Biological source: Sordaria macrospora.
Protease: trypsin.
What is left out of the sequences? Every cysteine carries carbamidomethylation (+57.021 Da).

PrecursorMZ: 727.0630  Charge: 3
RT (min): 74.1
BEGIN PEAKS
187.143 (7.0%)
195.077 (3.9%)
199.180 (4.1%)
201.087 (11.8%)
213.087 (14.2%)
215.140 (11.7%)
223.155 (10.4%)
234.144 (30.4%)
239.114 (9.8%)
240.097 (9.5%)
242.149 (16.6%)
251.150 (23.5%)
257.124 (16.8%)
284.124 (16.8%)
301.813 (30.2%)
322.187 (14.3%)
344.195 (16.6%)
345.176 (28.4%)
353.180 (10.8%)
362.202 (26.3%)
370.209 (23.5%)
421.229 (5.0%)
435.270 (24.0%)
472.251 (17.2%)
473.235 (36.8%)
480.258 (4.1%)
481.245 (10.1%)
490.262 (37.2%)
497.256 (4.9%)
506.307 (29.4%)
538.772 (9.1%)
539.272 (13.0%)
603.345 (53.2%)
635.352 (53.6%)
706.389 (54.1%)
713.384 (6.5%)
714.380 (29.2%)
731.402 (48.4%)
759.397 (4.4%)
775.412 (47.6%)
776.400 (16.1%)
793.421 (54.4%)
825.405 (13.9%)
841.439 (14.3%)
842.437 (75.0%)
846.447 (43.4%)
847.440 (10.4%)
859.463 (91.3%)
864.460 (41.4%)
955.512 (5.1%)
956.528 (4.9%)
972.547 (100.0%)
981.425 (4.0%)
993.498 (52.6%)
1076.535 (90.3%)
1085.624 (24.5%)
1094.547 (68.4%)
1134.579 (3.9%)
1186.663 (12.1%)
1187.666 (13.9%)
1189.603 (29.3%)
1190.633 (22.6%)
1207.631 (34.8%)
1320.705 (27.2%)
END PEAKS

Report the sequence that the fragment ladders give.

Neutral mass 2178.167 Da (precursor m/z 727.0630, 3+).

Reading from the C-terminal end, the y series starts at water plus a proton (19.018):
y2 234.144: +215.126 = a gap (could be K + S, in either order)
y3 362.202: +128.058 = Q
y4 490.262: +128.060 = Q
y5 603.345: +113.083 = L/I
y6 731.402: +128.057 = Q
y7 859.463: +128.061 = Q
y8 972.547: +113.084 = L/I
y9 1085.624: +113.077 = L/I
MH+ - last y ion: 1093.55 = a gap that this step does not resolve

b series | from N-terminus | start H+ (1.007):
b2 251.150: +250.143 = a gap (could be H + L/I, in either order)
b3 322.187: +71.037 = A
b4 435.270: +113.083 = L/I
b5 506.307: +71.037 = A
b6 635.352: +129.045 = E
b7 706.389: +71.037 = A
b8 793.421: +87.032 = S
b9 864.460: +71.039 = A
b10 993.498: +129.038 = E
b11 1094.547: +101.049 = T
b12 1207.631: +113.084 = L/I
b13 1320.705: +113.074 = L/I

Result: {250.143}ALAEASAETLLQQLQQ{215.126}, incomplete where a mass is shown. L stands for leucine or isoleucine, which have the same mass.

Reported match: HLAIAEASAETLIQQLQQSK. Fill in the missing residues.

HL accounts for the 250.143 gap (calc. 250.143).
SK accounts for the 215.126 gap (calc. 215.127).
Peptide mass: 2178.164 Da (calculated).

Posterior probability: 0.99
Interpreted peaks: 234.144 y2 | 362.202 y3 | 490.262 y4 | 603.345 y5 | 731.402 y6 | 859.463 y7 | 972.547 y8 | 1085.624 y9 | 251.150 b2 | 322.187 b3 | 435.270 b4 | 506.307 b5 | 635.352 b6 | 706.389 b7 | 793.421 b8 | 864.460 b9 | 993.498 b10 | 497.256 b10^2 | 1094.547 b11 | 1207.631 b12 | 1320.705 b13 | 344.195 y3-H2O | 345.176 y3-NH3 | 472.251 y4-H2O | 473.235 y4-NH3 | 714.380 y6-NH3 | 842.437 y7-NH3 | 421.229 y7-H2O^2 | 955.512 y8-NH3 | 775.412 b8-H2O | 846.447 b9-H2O | 1076.535 b11-H2O | 538.772 b11-H2O^2 | 223.155 a2 | 187.143 int(TL-CO) | 201.087 int(AE) | 215.140 int(TL) | 242.149 int(IQ) | 257.124 int(QQ) | 370.209 int(IQQ)